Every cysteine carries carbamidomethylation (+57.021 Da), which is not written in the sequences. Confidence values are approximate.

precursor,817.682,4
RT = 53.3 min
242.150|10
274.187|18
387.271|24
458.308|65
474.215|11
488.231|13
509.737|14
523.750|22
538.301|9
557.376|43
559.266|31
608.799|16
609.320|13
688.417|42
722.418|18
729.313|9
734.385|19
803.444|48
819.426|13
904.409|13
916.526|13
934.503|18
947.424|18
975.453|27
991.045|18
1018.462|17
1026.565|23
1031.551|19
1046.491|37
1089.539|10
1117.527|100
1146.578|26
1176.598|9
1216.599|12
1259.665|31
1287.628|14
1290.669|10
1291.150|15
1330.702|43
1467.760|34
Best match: VFAARDDEAAAVALSSLIHALDDLDMVAIVR, probability 99%
Mods: none
Formula: C143H235N39O46S
Bond coverage: 19 of 30
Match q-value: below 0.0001
Organism: Homo sapiens
Annotation: 242.150 AAV internal, 274.187 y2, 387.271 y3, 458.308 y4, 488.231 b9++, 523.750 b10++, 557.376 y5, 559.266 b11++, 608.799 b12++, 688.417 y6, 734.385 y13++, 803.444 y7, 904.409 b8, 916.526 y8, 934.503 y17++, 975.453 b9, 991.045 y18++, 1026.565 y19++, 1031.551 y9, 1046.491 b10, 1089.539 a11, 1117.527 b11, 1146.578 y10, 1176.598 b23++, 1216.599 b12, 1259.665 y11, 1287.628 b13, 1330.702 y12, 1467.760 y13

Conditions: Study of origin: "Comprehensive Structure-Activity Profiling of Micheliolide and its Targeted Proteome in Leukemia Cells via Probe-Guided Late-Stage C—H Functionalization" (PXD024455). Derived from Homo sapiens. Sample details: strain: M9-ENL1; material: cell lysate; extract: neutravidin pull-down with biotinylated micheliolide probe. Enzyme used for proteolysis: trypsin. Measured on Q Exactive Plus (HCD).